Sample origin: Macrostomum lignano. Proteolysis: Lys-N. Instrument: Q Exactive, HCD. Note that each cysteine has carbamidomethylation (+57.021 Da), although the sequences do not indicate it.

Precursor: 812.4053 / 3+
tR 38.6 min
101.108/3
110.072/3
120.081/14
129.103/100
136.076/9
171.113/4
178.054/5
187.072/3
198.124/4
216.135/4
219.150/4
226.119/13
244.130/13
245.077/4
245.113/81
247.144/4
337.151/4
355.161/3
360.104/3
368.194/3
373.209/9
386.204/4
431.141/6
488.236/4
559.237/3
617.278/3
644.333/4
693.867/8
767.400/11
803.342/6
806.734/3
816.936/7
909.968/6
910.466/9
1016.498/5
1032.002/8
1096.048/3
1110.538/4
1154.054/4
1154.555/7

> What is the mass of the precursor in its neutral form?
Result 2434.194 Da; calc: (m/z − 1.00728) × 3.

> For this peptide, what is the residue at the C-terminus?
Glutamate, i.e. E.

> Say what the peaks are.
101.108 is a1, 120.081 is imm F, 171.113 is int. VA, 187.072 is int. AD, 198.124 is b2-H2O, 216.135 is b2, 219.150 is int. VF-CO, 244.130 is int. DK, 245.077 is int. DE, 245.113 is y2, 247.144 is int. VF, 360.104 is int. DED, 373.209 is y3, 386.204 is b4-H2O, 431.141 is int. ADED, 488.236 is y4, 617.278 is y5, 644.333 is b12++, 693.867 is b13++, 767.400 is b14++, 803.342 is y7, 806.734 is p-NH3+++, 816.936 is b15++, 909.968 is b17++, 910.466 is y16++, 1016.498 is y18++, 1032.002 is b19++, 1096.048 is b20++, 1110.538 is y20++, 1154.054 is y21++, 1154.555 is y21++ 13C

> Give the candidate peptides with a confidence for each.
1. KSSTPDSVREVTVFVADEDKPE (0.99)

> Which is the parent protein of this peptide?
Adhesion protein 2 (A0A411ACY6), residues 7410 to 7431 (shared; other genes: 11).

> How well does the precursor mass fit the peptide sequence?
Compared with the calculated m/z (812.4027), the error amounts to +3.2 ppm.

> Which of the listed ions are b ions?
b2, b12, b13, b14, b15, b17, b19 and b20.